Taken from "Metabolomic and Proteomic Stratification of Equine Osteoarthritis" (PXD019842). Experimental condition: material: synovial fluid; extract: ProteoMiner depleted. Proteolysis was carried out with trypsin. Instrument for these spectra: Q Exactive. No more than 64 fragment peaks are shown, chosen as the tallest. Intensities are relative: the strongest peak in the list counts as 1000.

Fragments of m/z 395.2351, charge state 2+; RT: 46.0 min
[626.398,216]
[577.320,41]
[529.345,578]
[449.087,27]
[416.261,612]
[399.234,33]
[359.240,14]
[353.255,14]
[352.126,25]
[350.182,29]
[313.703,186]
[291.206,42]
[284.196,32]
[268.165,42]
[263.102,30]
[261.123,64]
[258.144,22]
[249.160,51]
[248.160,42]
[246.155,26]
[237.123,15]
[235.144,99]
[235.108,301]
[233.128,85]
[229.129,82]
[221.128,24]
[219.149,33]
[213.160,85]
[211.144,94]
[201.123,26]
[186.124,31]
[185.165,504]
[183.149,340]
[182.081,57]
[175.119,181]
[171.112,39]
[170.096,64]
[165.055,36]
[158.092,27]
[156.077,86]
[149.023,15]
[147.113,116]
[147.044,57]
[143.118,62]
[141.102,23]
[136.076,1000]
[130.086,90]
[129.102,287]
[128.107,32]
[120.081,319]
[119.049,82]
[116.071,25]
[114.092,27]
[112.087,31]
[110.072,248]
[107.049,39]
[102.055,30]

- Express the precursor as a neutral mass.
  M = (m/z − 1.00728) × 2 = 788.456 Da.

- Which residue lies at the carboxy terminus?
  Arginine, i.e. R.

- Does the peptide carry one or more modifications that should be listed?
  Nope.

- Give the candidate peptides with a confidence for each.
  YPLGLAR
ID confidence: 99%

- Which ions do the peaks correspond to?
  imm R-NH3: 112.09
imm Y: 136.08
int LG-CO: 143.12
y(1)-NH3: 158.09
int LG: 171.11
y(1): 175.12
int PL-CO: 183.15
int PL: 211.14
y(2)-NH3: 229.13
a(2): 233.13
y(2): 246.16
b(2): 261.12
int PLG: 268.17
int LGL: 284.20
y(6)²⁺: 313.70
y(3): 359.24
y(4)-NH3: 399.23
y(4): 416.26
y(5): 529.35
y(6): 626.40